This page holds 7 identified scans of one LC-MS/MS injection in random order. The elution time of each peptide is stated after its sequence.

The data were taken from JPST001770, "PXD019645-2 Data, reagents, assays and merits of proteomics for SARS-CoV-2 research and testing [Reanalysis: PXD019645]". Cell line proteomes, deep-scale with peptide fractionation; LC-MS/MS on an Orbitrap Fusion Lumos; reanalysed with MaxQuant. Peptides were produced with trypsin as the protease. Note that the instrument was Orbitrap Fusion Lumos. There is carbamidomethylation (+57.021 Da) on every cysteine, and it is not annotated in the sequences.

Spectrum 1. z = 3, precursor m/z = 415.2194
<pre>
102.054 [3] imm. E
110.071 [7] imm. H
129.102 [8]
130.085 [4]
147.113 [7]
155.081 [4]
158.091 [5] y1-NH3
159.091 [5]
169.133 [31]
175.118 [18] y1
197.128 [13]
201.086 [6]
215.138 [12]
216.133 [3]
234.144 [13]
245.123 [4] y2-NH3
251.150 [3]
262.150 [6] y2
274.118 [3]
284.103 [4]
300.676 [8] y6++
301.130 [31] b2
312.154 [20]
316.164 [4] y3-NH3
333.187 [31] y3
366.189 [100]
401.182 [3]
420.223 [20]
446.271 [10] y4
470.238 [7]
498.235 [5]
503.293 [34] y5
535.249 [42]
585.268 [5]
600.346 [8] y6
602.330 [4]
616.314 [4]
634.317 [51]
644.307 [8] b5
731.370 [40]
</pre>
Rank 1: YHLTEPGLASR
Match confidence: firm, 99%
Could also be: -
RT: 6.9 min

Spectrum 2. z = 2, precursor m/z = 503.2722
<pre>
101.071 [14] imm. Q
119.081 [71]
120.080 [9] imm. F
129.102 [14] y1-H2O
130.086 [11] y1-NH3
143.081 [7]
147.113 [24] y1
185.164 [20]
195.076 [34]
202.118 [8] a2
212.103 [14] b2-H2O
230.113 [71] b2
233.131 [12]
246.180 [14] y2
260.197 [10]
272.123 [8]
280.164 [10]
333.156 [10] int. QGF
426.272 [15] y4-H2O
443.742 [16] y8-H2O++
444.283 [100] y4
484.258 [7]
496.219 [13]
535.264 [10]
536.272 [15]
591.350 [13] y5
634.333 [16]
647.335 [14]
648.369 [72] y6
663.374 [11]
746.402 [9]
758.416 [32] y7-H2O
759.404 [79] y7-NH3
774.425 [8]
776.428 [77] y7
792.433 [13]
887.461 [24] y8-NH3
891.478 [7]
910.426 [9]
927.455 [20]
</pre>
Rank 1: TQQGFPTVK
Match confidence: firm, 99%
Could also be: -
RT: 6.4 min

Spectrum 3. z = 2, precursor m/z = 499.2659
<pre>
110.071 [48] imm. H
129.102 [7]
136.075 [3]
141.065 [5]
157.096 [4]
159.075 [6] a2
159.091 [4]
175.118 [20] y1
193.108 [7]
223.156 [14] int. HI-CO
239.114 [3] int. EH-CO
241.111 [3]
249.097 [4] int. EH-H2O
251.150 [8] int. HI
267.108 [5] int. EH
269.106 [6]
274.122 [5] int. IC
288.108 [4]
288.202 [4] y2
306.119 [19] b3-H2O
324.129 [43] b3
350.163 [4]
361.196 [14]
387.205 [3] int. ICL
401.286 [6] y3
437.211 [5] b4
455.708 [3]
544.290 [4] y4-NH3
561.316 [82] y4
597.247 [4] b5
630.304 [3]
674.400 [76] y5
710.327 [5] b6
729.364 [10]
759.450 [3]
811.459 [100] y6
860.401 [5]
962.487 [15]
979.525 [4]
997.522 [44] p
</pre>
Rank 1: GEHICLIR
Match confidence: firm, 99%
Could also be: -
RT: 6.4 min

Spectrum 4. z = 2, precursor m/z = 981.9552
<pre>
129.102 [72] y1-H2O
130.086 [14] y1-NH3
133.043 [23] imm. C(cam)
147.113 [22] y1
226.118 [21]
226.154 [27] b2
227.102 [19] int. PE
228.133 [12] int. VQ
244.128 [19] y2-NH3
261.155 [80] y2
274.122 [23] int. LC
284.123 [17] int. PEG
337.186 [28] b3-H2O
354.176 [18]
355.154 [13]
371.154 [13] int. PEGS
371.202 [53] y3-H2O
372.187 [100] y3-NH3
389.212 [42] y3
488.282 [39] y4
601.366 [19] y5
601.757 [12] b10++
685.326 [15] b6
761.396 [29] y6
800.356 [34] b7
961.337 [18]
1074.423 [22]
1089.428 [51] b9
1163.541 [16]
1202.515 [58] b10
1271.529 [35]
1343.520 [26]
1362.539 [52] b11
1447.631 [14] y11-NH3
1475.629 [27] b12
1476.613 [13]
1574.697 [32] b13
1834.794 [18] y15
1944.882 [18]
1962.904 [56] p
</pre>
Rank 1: KPEGSWDCELCLVQNK
Match confidence: firm, 99%
Could also be: -
RT: 9.8 min

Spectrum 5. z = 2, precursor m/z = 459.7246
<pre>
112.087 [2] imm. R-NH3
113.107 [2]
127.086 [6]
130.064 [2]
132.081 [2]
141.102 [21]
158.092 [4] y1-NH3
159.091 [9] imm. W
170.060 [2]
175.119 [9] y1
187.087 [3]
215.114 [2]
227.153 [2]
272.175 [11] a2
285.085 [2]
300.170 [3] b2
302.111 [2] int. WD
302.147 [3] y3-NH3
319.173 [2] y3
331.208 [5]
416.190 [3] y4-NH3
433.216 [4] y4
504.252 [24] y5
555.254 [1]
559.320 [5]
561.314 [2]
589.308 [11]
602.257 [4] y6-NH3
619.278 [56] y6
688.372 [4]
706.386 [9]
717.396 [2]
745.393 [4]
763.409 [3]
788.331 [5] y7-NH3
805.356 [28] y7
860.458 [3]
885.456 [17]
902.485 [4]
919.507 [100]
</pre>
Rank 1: IWDANGSR
Match confidence: firm, 99%
Could also be: -
RT: 5.4 min

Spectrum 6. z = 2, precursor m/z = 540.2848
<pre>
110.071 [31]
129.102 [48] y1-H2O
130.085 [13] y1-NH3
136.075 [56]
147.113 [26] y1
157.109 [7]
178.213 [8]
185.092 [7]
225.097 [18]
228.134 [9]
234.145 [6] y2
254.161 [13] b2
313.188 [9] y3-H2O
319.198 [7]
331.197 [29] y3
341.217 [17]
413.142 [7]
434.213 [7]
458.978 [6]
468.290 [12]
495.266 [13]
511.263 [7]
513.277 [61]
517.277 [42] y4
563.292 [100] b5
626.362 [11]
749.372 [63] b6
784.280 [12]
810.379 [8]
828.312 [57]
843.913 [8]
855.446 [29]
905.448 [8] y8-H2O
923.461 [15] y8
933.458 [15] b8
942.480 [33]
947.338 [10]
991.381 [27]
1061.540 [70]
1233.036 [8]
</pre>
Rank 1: RPPPDWPSK
Match confidence: firm, 99%
Could also be: -
RT: 5.0 min

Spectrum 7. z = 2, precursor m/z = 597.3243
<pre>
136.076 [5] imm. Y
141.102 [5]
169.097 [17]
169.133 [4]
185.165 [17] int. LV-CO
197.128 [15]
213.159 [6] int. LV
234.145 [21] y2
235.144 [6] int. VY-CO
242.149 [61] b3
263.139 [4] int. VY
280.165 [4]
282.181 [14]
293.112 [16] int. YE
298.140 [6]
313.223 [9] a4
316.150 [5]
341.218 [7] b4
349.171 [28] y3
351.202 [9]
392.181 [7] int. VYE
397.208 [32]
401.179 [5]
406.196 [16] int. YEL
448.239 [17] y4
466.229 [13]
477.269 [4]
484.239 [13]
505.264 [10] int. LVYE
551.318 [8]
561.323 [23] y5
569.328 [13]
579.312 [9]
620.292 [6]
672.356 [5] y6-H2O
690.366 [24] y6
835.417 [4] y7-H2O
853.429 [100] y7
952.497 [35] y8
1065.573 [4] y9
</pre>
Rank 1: GALVYELVDSK
Match confidence: firm, 99%
Could also be: -
RT: 11.7 min